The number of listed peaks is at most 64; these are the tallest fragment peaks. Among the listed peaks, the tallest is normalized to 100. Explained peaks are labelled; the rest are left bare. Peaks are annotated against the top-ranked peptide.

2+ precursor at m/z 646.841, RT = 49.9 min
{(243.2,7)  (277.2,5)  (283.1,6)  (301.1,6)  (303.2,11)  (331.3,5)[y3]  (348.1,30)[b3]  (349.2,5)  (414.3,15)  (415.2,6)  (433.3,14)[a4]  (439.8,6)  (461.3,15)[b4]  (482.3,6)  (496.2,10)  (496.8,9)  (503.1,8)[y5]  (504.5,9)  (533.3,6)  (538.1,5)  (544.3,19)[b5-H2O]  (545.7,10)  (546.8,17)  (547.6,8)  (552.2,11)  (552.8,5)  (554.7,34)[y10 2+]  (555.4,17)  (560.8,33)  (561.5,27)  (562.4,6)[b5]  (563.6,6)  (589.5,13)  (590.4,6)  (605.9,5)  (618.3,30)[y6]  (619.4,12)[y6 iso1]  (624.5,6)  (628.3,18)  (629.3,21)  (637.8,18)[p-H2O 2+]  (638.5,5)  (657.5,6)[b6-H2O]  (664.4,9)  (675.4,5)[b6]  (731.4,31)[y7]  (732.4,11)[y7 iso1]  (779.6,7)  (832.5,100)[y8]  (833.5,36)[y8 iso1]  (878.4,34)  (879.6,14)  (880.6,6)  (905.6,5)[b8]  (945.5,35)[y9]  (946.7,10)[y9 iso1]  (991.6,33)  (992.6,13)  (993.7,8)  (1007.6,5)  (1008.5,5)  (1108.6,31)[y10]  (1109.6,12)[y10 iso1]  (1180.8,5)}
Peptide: IAYITIDDGPSK 99%
Matched intensity: 51%; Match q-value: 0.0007; Residues whose order the peaks leave open: I1-A2, P10-K12

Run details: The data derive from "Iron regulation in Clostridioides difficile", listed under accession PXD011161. The material is from Clostridioides difficile 050-P50-2011. Digest: trypsin. Mass spectrometer LTQ Orbitrap Elite, fragmentation CID. Fragments were measured at unit resolution, so match them within 0.5 m/z.